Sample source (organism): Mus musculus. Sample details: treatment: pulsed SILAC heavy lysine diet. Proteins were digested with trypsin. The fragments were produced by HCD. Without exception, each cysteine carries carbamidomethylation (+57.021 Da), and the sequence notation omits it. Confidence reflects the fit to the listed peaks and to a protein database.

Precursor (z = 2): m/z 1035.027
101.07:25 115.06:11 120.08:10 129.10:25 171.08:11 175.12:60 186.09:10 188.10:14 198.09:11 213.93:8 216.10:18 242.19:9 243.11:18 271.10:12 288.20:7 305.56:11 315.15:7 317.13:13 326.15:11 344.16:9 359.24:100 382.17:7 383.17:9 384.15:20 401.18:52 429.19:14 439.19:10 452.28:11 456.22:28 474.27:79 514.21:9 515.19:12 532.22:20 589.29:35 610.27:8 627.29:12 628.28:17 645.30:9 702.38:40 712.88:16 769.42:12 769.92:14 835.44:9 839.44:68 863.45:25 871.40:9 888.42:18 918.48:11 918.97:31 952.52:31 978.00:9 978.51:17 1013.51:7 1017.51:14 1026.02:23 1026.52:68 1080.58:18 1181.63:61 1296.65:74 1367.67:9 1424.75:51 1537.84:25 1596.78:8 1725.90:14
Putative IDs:
#1 NTQGMLKDTQLHLDDALR (prob. 99%)
Molecular formula: C86H145N27O30S | Theoretical neutral mass: 2068.0371 Da | Protein: Myosin-4 (Myh4, Q5SX39) | Measured neutral mass: 2068.039 Da | Order taken from the database: none
Peaks accounted for:
* 101.07 = Q immonium
* 175.12 = y1
* 186.09 = int. QG
* 188.10 = a2
* 198.09 = b2-H2O
* 216.10 = b2
* 242.19 = int. LK
* 288.20 = y2
* 317.13 = int. QGM
* 326.15 = b3-H2O
* 344.16 = b3
* 359.24 = y3
* 383.17 = b4-H2O
* 384.15 = b4-NH3
* 401.18 = b4
* 474.27 = y4
* 514.21 = b5-H2O
* 515.19 = b5-NH3
* 532.22 = b5
* 589.29 = y5
* 627.29 = b6-H2O
* 628.28 = b6-NH3
* 645.30 = b6
* 702.38 = y6
* 712.88 = y12++
* 769.42 = y13++
* 769.92 = y13++ iso1
* 839.44 = y7
* 863.45 = y15++
* 871.40 = b8-NH3
* 888.42 = b8
* 918.48 = y16-H2O++
* 918.97 = y16-NH3++
* 952.52 = y8
* 978.00 = y17++
* 978.51 = y17++ iso1
* 1026.02 = parent-H2O++
* 1026.52 = parent-NH3++
* 1080.58 = y9
* 1181.63 = y10
* 1296.65 = y11
* 1367.67 = b12
* 1424.75 = y12
* 1537.84 = y13
* 1725.90 = y15